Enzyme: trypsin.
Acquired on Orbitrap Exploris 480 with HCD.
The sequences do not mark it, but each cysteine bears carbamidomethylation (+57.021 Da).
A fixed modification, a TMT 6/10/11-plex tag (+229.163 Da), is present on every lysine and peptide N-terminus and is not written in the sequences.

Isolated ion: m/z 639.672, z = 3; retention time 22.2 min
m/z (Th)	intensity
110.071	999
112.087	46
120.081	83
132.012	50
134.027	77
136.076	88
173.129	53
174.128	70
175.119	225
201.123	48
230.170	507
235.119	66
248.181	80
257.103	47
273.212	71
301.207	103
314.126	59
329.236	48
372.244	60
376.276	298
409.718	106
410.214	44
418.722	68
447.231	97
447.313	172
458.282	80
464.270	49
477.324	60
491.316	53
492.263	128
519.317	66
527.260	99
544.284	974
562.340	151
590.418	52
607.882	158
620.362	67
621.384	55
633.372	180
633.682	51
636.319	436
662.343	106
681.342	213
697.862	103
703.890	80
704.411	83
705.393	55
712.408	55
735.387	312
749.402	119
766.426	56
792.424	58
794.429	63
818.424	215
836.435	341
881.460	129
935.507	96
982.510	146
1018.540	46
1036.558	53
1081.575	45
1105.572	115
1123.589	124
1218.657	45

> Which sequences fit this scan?
AYGDVTVTSLHPGGSAR [very high, 99%]

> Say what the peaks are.
H immonium 110.071, R-NH3 immonium 112.087, Y immonium 136.076, int. VT-CO 173.129, y1 175.119, int. VT 201.123, tag ion 230.170, int. HP 235.119, a1 273.212, b1 301.207, y5 447.231, b2 464.270, y6-NH3 527.260, y6 544.284, b4 636.319, y7 681.342, b5 735.387, y8 794.429, b6-H2O 818.424, b6 836.435, y9 881.460, b7 935.507, y10 982.510, b8-H2O 1018.540, b8 1036.558, y11 1081.575, b9-H2O 1105.572, b9 1123.589, b10-H2O 1218.657